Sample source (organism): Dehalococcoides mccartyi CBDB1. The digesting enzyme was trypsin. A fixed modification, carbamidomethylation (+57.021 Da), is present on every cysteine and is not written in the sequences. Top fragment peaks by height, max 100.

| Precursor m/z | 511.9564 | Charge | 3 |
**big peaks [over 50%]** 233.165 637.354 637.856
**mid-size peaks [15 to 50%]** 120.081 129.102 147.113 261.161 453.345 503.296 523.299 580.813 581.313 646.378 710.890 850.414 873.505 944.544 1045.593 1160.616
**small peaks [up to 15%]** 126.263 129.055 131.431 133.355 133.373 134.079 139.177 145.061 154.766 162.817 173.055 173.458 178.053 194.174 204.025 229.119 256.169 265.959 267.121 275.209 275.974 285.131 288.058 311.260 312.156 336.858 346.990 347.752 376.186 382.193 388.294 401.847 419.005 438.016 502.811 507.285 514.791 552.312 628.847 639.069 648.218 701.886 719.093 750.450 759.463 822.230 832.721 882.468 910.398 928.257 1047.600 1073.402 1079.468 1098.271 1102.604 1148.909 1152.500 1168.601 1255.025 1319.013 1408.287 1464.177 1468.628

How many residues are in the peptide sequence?
13 amino acid residues.

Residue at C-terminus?
Lysine, symbol K.

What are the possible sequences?
IFLDTANIEEIKK (99%)

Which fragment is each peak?
immonium F	120.081
y1-H2O	129.102
y1	147.113
internal-LD	229.119
a2	233.165
b2	261.161
y2	275.209
internal-FLD	376.186
y3	388.294
y9-NH3^2	514.791
y9^2	523.299
y10^2	580.813
y10^2+i	581.313
y11-NH3^2	628.847
y11^2	637.354
y11^2+i	637.856
y5	646.378
y12-H2O^2	701.886
y12^2	710.890
y6	759.463
y7	873.505
y8	944.544
y9	1045.593
y10	1160.616

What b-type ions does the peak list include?
b2.